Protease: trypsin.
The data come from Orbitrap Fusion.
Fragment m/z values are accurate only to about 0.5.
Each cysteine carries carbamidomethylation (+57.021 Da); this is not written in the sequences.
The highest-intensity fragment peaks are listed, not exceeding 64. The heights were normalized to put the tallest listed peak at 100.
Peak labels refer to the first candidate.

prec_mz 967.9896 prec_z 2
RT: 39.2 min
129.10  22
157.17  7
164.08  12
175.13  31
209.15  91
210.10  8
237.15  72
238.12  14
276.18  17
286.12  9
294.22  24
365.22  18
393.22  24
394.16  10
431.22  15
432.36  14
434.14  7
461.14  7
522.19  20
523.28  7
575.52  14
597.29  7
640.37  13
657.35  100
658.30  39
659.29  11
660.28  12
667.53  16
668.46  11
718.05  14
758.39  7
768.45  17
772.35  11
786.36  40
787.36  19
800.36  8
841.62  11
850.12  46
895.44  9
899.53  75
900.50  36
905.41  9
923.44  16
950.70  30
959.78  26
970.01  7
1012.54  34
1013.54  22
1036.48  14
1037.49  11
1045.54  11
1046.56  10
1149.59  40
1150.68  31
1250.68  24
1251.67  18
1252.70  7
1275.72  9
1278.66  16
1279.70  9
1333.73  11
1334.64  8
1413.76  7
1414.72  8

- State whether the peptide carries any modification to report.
  None.

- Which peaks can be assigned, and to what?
  175.13 -> y1+ +R | 431.22 -> y3+ +QQ | 657.35 -> y5+ +PE | 899.53 -> y7+ +LE | 1012.54 -> y8+ +I | 1149.59 -> y9+ +H | 1250.68 -> y10+ +T | 1413.76 -> y11+ +Y | 772.35 -> y12++ +E | 850.12 -> y14++ +GV | 237.15 -> b2+ +HV | 294.22 -> b3+ +G | 393.22 -> b4+ +V | 522.19 -> b5+ +E | 923.44 -> b8+ +YTH | 1036.48 -> b9+ +I | 1278.66 -> b11+ +LE | 157.17 -> y1-H2O+ | 286.12 -> y2-NH3+ | 276.18 -> b3-H2O+ | 905.41 -> b8-H2O+ | 209.15 -> a2+ | 365.22 -> a4+ | 758.39 -> a7+ | 895.44 -> a8+ | 575.52 -> y9++ or b10++ | 768.45 -> b7-H2O+ or y6-H2O+ | 786.36 -> y6+ or b7+ | 523.28 -> b5+ iso1 | 658.30 -> y5+ iso1 | 900.50 -> y7+ iso1 | 1013.54 -> y8+ iso1 | 1037.49 -> b9+ iso1 | 1150.68 -> y9+ iso1 | 1251.67 -> y10+ iso1 | 1279.70 -> b11+ iso1 | 1414.72 -> y11+ iso1

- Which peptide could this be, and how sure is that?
  1. HVGVEYTHILEPEQQR, near certain

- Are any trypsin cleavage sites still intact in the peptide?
  No missed sites.

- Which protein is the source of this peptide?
  Multifunctional 2-oxoglutarate metabolism enzyme (kgd, A0R2B1), residues 446 to 461.